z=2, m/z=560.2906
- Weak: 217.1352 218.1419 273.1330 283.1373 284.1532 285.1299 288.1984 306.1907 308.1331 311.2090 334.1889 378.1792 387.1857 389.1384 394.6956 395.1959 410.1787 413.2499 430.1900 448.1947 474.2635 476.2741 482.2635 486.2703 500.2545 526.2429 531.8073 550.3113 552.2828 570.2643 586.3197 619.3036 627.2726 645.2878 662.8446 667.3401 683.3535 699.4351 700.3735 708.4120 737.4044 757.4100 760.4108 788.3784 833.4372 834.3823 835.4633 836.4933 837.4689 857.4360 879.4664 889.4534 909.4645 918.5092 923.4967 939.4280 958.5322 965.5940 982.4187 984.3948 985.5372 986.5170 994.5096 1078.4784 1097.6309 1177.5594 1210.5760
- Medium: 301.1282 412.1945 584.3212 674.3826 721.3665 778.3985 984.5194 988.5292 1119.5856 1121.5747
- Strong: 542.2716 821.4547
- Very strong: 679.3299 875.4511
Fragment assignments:
542.2716	y4+
679.3299	y5+ +H
778.3985	y6+ +V
875.4511	y7+ +P
988.5292	y8+ +L
378.1792	y3-NH3+
217.1352	a2+
334.1889	internal PVH
448.1947	internal HFY
Suggested sequence: MLPVHFYGR (prob. 99%)
Mods: none
Mass error: -2.6 ppm
Explained intensity: 52%
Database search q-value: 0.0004
Species: Homo sapiens
Peptide ends: one end was not made by the enzyme

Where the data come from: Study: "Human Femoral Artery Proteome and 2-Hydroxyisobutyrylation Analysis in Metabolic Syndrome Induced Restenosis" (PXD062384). Source species: Homo sapiens. For digestion, trypsin was used. These spectra were measured on timsTOF Pro. Multiply charged fragments may be listed at their singly charged m/z, since the data were charge-deconvoluted.